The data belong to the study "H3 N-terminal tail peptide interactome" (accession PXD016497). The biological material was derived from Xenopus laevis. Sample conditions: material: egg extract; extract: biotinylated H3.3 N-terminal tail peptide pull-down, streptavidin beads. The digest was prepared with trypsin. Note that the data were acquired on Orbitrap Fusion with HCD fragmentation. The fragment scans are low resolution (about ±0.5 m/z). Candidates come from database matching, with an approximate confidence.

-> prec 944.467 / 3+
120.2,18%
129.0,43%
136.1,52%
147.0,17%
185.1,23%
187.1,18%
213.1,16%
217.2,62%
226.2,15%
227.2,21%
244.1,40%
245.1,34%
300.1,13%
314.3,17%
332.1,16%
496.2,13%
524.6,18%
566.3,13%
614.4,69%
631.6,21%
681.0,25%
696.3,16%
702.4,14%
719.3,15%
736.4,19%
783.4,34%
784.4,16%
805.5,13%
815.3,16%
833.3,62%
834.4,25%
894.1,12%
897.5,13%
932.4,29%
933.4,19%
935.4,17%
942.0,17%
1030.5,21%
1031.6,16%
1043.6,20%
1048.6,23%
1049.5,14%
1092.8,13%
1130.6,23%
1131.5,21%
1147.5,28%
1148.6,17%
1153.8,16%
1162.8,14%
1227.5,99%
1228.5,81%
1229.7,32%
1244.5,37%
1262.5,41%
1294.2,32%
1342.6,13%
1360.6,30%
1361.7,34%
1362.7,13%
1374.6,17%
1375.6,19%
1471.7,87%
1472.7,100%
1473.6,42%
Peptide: EGIEPGHISGAVNVPFPSFLSAEGYEK
Confidence in the match: 0.99
Other contenders: none close
Modifications: none | Chemical formula: C129H191N31O41 | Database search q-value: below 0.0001 | Taxon: Xenopus laevis | Order not shown by the fragments: E1-G2, E4-P5, G6-I8, S9-A11, F19-L20, A22-E23, G24-E26
Peak annotations:
- 147.0: y1
- 496.2: y4
- 696.3: y6
- 783.4: y7
- 1043.6: y9
- 1130.6: y10
- 1227.5: y11
- 614.4: y11²⁺
- 1374.6: y12
- 1471.7: y13
- 736.4: y13²⁺
- 1153.8: y22²⁺
- 187.1: b2
- 300.1: b3
- 833.3: b8
- 1048.6: b11
- 1147.5: b12
- 631.6: b13²⁺
- 1360.6: b14
- 681.0: b14²⁺
- 129.0: y1-H2O
- 702.4: b7-H2O
- 815.3: b8-H2O
- 1030.5: b11-H2O
- 805.5: a8
- 1342.6: b14-H2O or y26-H2O²⁺
- 120.2: immonium F
- 136.1: immonium Y
- 784.4: y7 M+1
- 834.4: b8 M+1
- 1031.6: b11-H2O M+1
- 1049.5: b11 M+1
- 1148.6: b12 M+1
- 1228.5: y11 M+1